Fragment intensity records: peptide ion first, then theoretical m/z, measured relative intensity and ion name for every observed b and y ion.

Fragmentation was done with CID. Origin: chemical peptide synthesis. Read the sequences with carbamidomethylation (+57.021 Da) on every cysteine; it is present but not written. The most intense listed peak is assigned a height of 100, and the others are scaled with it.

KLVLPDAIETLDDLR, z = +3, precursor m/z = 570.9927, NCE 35
171.131,1% b3++
175.119,3% y1
202.119,1% y3++
242.186,1% b2
276.199,1% b5++
288.203,40% y2
316.174,4% y5++
333.713,1% b6++
341.255,6% b3
366.698,14% y6++
369.231,8% b7++
403.230,16% y3
425.773,13% b8++
431.219,14% y7++
454.339,36% b4
487.761,4% y8++
490.295,24% b9++
518.257,100% y4
523.280,2% y9++
540.819,25% b10++
551.392,2% b5
580.793,1% y10++
597.361,33% b11++
629.320,9% y11++
631.341,30% y5
654.874,9% b12++
666.419,5% b6
685.862,3% y12++
712.388,15% b13++
732.389,36% y6
735.396,1% y13++
737.456,45% b7
768.930,15% b14++
791.938,2% y14++
850.540,27% b8
861.431,25% y7
974.515,1% y8
979.582,10% b9
1045.552,1% y9
1080.630,5% b10
1160.579,1% y10
1193.714,1% b11
1257.632,1% y11
1370.716,1% y12
1423.768,1% b13

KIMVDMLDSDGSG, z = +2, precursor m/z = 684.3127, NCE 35
220.093,3% y3
242.186,3% b2
335.120,4% y4
373.227,13% b3
416.227,1% b7++
422.152,13% y5
472.295,43% b4
517.256,3% b9++
537.179,55% y6
574.770,5% b10++
587.322,24% b5
603.281,9% b11++
646.797,98% b12++
650.263,35% y7
718.363,42% b6
781.303,20% y8
831.447,100% b7
896.330,47% y9
946.474,38% b8
995.399,24% y10
1033.506,18% b9
1126.439,11% y11
1148.533,22% b10
1205.554,16% b11
1239.523,1% y12
1292.586,1% b12

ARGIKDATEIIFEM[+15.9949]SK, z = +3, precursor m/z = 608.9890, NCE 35
191.094,1% y3++
199.629,2% b4++
228.146,3% b2
234.145,3% y2
255.615,1% y4++
263.677,1% b5++
285.167,2% b3
321.190,5% b6++
329.149,2% y5++
356.709,7% b7++
381.180,12% y3
385.691,4% y6++
398.251,37% b4
442.233,3% y7++
471.754,28% b9++
526.346,15% b5
557.278,1% y9++
584.838,27% b11++
641.373,18% b6
650.310,1% y11++
657.291,99% y5
658.372,44% b12++
712.410,15% b7
714.358,3% y12++
722.893,9% b13++
770.375,100% y6
796.411,7% b14++
799.411,5% y14++
813.458,6% b8
839.927,6% b15++
877.461,1% y15++
883.459,42% y7
942.500,8% b9
1012.502,14% y8
1055.584,6% b10
1113.550,4% y9
1168.668,1% b11
1184.587,2% y10
1299.614,1% y11
1315.737,1% b12
1427.709,1% y12
1444.779,1% b13

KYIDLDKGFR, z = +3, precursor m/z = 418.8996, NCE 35
161.597,1% y2++
175.119,2% y1
190.108,1% y3++
203.128,1% b3++
254.156,16% y4++
292.166,1% b2
311.669,4% y5++
317.184,1% b5++
322.187,2% y2
368.211,100% y6++
374.697,1% b6++
379.209,27% y3
405.250,2% b3
425.725,6% y7++
438.745,1% b7++
467.256,1% b8++
482.267,24% y8++
507.304,8% y4
520.277,18% b4
540.790,1% b9++
563.798,87% y9++
622.331,4% y5
633.361,1% b5
735.415,2% y6
748.388,5% b6
850.442,5% y7
876.483,1% b7
963.526,1% y8
1126.589,1% y9

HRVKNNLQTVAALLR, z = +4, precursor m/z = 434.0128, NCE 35
174.448,1% b4+++
175.119,4% y1
197.121,1% b3++
201.147,5% y3++
212.463,1% b5+++
236.666,6% y4++
250.477,1% b6+++
261.169,1% b4++
272.184,12% y5++
288.172,16% b7+++
288.203,16% y2
294.167,1% b2
318.190,1% b5++
321.719,5% y6++
330.858,7% b8+++
364.540,9% b9+++
372.242,10% y7++
375.212,2% b6++
393.236,4% b3
397.563,100% b10+++
401.287,26% y3
421.242,24% b11+++
431.754,1% b7++
436.272,1% y8++
444.921,9% b12+++
472.324,33% y4
482.616,3% b13+++
492.814,2% y9++
495.783,10% b8++
520.311,3% b14+++
532.662,1% y14+++
543.361,98% y5
546.307,35% b9++
549.835,4% y10++
595.841,43% b10++
631.360,15% b11++
635.374,1% b5
642.430,4% y6
666.878,9% b12++
720.438,1% y13++
723.420,2% b13++
743.477,2% y7
749.417,1% b6
798.489,1% y14++
862.501,1% b7
871.536,1% y8

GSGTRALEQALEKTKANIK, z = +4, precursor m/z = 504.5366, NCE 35
145.061,2% b2
147.113,1% y1
202.082,1% b3
223.142,1% y4++
230.119,1% b5++
260.197,2% y2
265.638,1% b6++
268.176,1% y7+++
287.190,1% y5++
303.130,1% b4
311.191,1% y8+++
322.180,4% b7++
337.713,4% y6++
348.885,2% y9+++
372.564,14% y10+++
374.240,2% y3
386.701,12% b8++
401.761,18% y7++
415.250,17% y11+++
445.277,5% y4
447.909,3% b13+++
450.730,11% b9++
458.265,10% y12+++
459.231,13% b5
466.282,16% y8++
481.591,11% b14+++
486.249,94% b10++
495.959,98% y13+++
519.638,1% y14+++
522.824,60% y9++
524.290,8% b15+++
530.268,6% b6
542.791,5% b11++
547.969,2% b16+++
558.343,100% y10++
571.672,12% y15+++
573.372,4% y5
585.983,5% b17+++
605.355,15% y16+++
607.312,12% b12++
622.372,82% y11++
623.678,22% b18+++
643.352,15% b7
653.372,12% y18+++
671.360,3% b13++
674.420,6% y6
686.893,46% y12++
721.884,1% b14++
743.435,2% y13++
772.395,12% b8
778.954,1% y14++
802.515,2% y7
900.453,1% b9
907.528,1% y16++
931.557,1% y8
971.490,1% b10
1044.641,1% y9
1213.617,1% b12

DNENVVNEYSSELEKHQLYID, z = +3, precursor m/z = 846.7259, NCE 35
247.129,1% y2
359.120,2% b3
410.192,1% y3
458.748,1% y7++
473.163,2% b4
523.269,1% y8++
523.276,1% y4
572.231,11% b5
644.333,1% y10++
651.335,1% y5
671.299,2% b6
687.849,1% y11++
731.365,2% y12++
785.342,1% b7
788.394,1% y6
812.896,5% y13++
877.418,5% y14++
914.385,1% b8
916.489,1% y7
934.439,37% y15++
944.421,1% b16++
983.973,100% y16++
1008.451,1% b17++
1033.507,20% y17++
1045.531,1% y8
1064.993,2% b18++
1077.448,1% b9
1090.529,36% y18++
1146.524,5% b19++
1155.050,17% y19++
1158.615,1% y9
1164.480,1% b10
1203.066,2% b20++
1212.072,1% y20++
1251.512,1% b11
1287.658,1% y10
1374.690,1% y11
1380.555,1% b12
1461.722,1% y12
1493.639,1% b13
1622.682,1% b14
1624.785,1% y13
1867.871,1% y15

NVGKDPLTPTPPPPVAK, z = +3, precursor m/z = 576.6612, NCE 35
200.121,1% b4++
214.119,11% b2
218.150,1% y2
256.166,1% y5++
271.140,1% b3
304.692,2% y6++
317.218,1% y3
353.218,46% y7++
399.235,3% b4
403.742,3% y8++
413.227,11% b8++
414.271,2% y4
452.269,100% y9++
461.753,4% b9++
502.792,20% y10++
511.324,4% y5
512.277,33% b10++
514.262,5% b5
559.334,27% y11++
560.803,6% b11++
607.861,3% y12++
608.377,9% y6
609.330,3% b12++
611.315,1% b6
657.856,2% b13++
665.374,4% y13++
705.429,30% y7
706.383,12% b14++
724.399,10% b7
729.422,3% y14++
755.917,2% b15++
757.932,40% y15++
791.435,3% b16++
806.477,4% y8
807.467,9% y16++
825.446,69% b8
903.530,6% y9
922.499,1% b9
1004.578,1% y10
1023.547,8% b10
1214.714,1% y12

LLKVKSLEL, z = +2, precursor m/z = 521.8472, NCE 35
227.175,17% b2
261.145,4% y2
291.721,1% b5++
295.181,1% y5++
335.237,1% b6++
344.716,1% y6++
355.270,6% b3
374.229,1% y3
391.779,2% b7++
408.763,100% y7++
454.339,25% b4
456.300,41% b8++
461.261,4% y4
465.305,50% y8++
582.434,7% b5
589.356,27% y5
669.466,3% b6
688.424,60% y6
782.550,12% b7
816.519,74% y7
911.592,12% b8
929.603,6% y8